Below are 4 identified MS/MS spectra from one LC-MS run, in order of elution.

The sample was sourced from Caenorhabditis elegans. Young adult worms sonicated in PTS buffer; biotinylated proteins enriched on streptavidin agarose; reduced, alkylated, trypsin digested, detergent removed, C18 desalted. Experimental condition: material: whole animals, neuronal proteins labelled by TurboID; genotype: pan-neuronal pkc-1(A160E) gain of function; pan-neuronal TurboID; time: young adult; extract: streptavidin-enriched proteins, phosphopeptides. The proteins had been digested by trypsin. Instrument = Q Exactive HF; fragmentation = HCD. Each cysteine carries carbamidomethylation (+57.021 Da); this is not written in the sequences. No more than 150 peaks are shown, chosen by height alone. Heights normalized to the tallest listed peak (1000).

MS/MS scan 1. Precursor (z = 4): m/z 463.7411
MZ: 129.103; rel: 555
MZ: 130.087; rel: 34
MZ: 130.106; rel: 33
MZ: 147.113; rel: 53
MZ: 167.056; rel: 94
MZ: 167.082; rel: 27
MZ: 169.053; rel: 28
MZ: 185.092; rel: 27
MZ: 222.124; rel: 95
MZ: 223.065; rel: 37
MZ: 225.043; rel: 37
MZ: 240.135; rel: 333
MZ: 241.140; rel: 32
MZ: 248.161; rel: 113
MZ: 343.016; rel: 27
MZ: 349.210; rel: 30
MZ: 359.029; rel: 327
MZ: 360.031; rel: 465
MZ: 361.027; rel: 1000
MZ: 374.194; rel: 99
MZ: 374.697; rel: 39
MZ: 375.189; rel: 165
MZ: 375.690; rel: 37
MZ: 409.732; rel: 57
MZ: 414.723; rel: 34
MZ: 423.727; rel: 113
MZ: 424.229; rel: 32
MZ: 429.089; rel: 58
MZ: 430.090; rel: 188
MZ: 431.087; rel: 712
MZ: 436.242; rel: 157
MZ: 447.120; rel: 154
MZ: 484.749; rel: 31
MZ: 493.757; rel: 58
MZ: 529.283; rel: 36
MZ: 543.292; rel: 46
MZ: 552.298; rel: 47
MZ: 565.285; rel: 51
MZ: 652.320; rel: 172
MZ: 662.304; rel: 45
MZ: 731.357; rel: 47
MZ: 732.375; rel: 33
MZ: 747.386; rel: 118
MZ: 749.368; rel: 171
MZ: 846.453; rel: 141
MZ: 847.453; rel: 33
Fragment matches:
  147.113 y1+
  248.161 y2+
  349.210 y3+
  436.242 y4+
  565.285 y5+
  652.320 y6+
  749.368 y7+
  375.189 y7++
  846.453 b7+
  423.727 b7++
  552.298 b10++
  129.103 y1-H2O+
  130.087 y1-NH3+
  731.357 y7-H2O+
  240.135 b2-H2O+
  414.723 b7-H2O++
  493.757 b9-H2O++
  543.292 b10-H2O++
  130.106 y1-H2O+ isotope
  241.140 b2-H2O+ isotope
  375.690 y7++ isotope
  424.229 b7++ isotope
  847.453 b7+ isotope
Peptide candidates:
* EKPPKEHSAVPSESTTK, probability 99%
Precursor mass error: -1.1 ppm | Bonds covered: 8 of 16 | Residues the ladder does not order: E1-H7, S8-V10

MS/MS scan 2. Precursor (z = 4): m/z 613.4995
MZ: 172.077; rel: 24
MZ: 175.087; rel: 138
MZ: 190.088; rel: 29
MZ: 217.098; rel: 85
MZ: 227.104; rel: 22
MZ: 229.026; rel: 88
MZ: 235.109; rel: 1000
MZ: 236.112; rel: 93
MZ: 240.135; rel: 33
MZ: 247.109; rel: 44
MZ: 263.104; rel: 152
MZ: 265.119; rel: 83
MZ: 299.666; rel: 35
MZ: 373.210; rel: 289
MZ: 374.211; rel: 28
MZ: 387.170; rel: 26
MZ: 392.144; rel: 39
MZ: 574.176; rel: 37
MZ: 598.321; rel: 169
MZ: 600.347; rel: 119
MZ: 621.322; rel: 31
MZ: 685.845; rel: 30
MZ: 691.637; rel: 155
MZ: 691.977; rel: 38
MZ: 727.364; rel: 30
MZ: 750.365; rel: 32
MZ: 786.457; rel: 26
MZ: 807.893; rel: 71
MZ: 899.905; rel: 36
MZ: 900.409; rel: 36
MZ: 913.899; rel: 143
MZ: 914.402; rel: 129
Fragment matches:
  373.210 y3+
  598.321 y5+
  299.666 y5++
  727.364 y6+
  621.322 y10++
  685.845 y11++
  750.365 y12++
  807.893 y13++
  263.104 b2+
  392.144 b3+
  899.905 y15-H3PO4++
  235.109 a2+
  227.104 int. EP
  236.112 a2+ isotope
  374.211 y3+ isotope
  900.409 y15-H3PO4++ isotope
Peptide candidates:
* DFEYS[Phospho]DDEEEKEKEPQPEK, probability 90%
* DFEY[Phospho]SDDEEEKEKEPQPEK, probability 10%
Precursor mass error: +0.1 ppm | Bonds covered: 9 of 18 | Residues the ladder does not order: D1-F2, Y4-D6, E10-K13, P15-Q16, P17-K19

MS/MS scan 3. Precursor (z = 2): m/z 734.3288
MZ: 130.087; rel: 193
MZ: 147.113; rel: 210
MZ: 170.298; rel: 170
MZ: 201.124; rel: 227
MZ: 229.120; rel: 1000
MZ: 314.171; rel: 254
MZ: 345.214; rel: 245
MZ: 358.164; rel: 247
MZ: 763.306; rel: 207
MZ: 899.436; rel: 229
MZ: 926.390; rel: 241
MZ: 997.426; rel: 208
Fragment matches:
  147.113 y1+
  345.214 y3+
  763.306 y6+
  926.390 y7+
  997.426 y8+
  229.120 b2+
  130.087 y1-NH3+
  899.436 y8-H3PO4+
  201.124 a2+
  314.171 int. LEA
  358.164 int. DLE
Peptide candidates:
* IDLEAYHNS[Phospho]PTK, probability 95%
Precursor mass error: -0.8 ppm | Bonds covered: 6 of 11 | Residues the ladder does not order: I1-D2, L3-E4, H7-S9, P10-T11

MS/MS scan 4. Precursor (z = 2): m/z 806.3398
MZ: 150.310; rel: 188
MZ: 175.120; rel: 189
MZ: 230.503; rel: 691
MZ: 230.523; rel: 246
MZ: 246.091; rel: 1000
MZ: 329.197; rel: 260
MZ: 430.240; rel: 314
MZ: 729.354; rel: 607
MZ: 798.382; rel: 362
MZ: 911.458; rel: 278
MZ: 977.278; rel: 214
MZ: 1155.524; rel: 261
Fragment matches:
  175.120 y1+
  329.197 y3+
  430.240 y4+
  729.354 y7+
  246.091 b2+
  798.382 y8-H3PO4+
  911.458 y9-H3PO4+
  1155.524 y11-H3PO4+
Peptide candidates:
* MNIDEIS[Phospho]PSDTPGR, probability 99%
Precursor mass error: +0.2 ppm | Bonds covered: 5 of 13 | Residues the ladder does not order: M1-N2, I3-S7, P8-D10, P12-G13